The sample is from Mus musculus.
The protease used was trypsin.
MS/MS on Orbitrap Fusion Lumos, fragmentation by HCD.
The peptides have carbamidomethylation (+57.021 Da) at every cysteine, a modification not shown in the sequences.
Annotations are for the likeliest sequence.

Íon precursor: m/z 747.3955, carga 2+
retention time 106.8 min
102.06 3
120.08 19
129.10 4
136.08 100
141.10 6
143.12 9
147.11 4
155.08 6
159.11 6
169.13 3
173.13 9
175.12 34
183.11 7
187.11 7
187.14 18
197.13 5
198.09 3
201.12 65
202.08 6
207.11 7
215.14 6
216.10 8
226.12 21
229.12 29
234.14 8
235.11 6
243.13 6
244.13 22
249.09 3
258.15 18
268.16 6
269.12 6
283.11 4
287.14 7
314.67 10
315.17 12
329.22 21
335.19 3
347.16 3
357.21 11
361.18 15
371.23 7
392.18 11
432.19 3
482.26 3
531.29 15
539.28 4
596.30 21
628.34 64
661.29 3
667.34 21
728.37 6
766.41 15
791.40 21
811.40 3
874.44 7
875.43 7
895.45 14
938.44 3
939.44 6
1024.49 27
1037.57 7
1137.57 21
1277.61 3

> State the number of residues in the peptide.
15 amino acid residues.

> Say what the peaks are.
147.11 (y1 +K); 234.14 (y2 +S); 335.19 (y3 +T); 482.26 (y4 +F); 539.28 (y5 +G); 596.30 (y6 +G); 667.34 (y7 +A); 766.41 (y8 +V); 895.45 (y9 +E); 1024.49 (y10 +E); 1137.57 (y11 +L); 187.11 (b2 +VS); 244.13 (b3 +G); 357.21 (b4 +L); 728.37 (b7 +LEE); 129.10 (y1-H2O); 226.12 (b3-H2O); 159.11 (a2); 329.22 (a4); 258.15 (internal SGL); 371.23 (internal SGLL); 102.06 (E immonium); 120.08 (F immonium)

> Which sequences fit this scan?
VSGLLEEVAGGFTSK
Reliability: confident, 99%

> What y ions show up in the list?
y1, y2, y3, y4, y5, y6, y7, y8, y9, y10 and y11.

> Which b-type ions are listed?
b2, b3, b4 and b7.

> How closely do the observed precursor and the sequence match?
Expected m/z 747.3959; deviation -0.6 ppm.

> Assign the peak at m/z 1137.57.
The peak at m/z 1137.57 is the ion y11, which here means the last 11 residues (LEEVAGGFTSK), charge 1+.